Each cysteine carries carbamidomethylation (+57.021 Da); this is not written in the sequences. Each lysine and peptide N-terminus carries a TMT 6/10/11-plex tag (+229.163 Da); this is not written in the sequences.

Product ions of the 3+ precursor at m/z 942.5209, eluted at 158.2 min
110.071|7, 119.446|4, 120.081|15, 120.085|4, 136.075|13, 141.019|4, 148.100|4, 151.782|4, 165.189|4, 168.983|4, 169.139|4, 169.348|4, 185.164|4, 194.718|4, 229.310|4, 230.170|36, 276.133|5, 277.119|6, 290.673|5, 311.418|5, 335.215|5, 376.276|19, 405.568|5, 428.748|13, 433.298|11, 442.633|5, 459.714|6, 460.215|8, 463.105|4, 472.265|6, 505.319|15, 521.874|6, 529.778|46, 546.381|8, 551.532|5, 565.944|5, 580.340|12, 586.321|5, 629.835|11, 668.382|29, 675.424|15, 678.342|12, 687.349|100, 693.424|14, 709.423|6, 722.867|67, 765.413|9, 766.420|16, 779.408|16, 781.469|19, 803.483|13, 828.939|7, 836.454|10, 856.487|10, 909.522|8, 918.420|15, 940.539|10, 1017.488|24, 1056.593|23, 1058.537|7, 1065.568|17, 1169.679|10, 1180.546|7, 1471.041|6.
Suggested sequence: VNHLYSDLSDALVIFQLYEK 99%
Chemical formula: C126[13C]8H207N27[15N]2O37
Precursor mass error: -0.3 ppm
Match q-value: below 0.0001
Protein match: Lymphocyte cytosolic protein 1 (LCP1, A0ABI7ZKA3)
Position in protein: 537-556
Taxon: Felis catus
Observed mass: 2824.541 Da
Ions assigned:
110.071|7 [imm(H)], 119.446|4 [unknown], 120.081|15 [imm(F)], 120.085|4 [unknown], 136.075|13 [imm(Y)], 141.019|4 [unknown], 148.100|4 [unknown], 151.782|4 [unknown], 165.189|4 [unknown], 168.983|4 [unknown], 169.139|4 [unknown], 169.348|4 [unknown], 185.164|4 [unknown], 194.718|4 [unknown], 229.310|4 [unknown], 230.170|36 [whole tag], 276.133|5 [internal FQ], 277.119|6 [unknown], 290.673|5 [b3++], 311.418|5 [unknown], 335.215|5 [unknown], 376.276|19 [y1], 405.568|5 [unknown], 428.748|13 [b5++], 433.298|11 [unknown], 442.633|5 [unknown], 459.714|6 [unknown], 460.215|8 [unknown], 463.105|4 [unknown], 472.265|6 [b6++], 505.319|15 [y2], 521.874|6 [unknown], 529.778|46 [b7++], 546.381|8 [unknown], 551.532|5 [unknown], 565.944|5 [unknown], 580.340|12 [b3], 586.321|5 [b8++], 629.835|11 [b9++], 668.382|29 [y3], 675.424|15 [unknown], 678.342|12 [b10-H2O++], 687.349|100 [b10++], 693.424|14 [b4], 709.423|6 [unknown], 722.867|67 [b11++], 765.413|9 [unknown], 766.420|16 [unknown], 779.408|16 [b12++], 781.469|19 [y4], 803.483|13 [unknown], 828.939|7 [b13++], 836.454|10 [unknown], 856.487|10 [b5], 909.522|8 [y5], 918.420|15 [unknown], 940.539|10 [unknown], 1017.488|24 [unknown], 1056.593|23 [y6], 1058.537|7 [b7], 1065.568|17 [unknown], 1169.679|10 [y7], 1180.546|7 [unknown], 1471.041|6 [unknown].

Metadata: Source organism: Felis catus. Peptides were generated by digestion with trypsin. Instrument used: Orbitrap Fusion Lumos.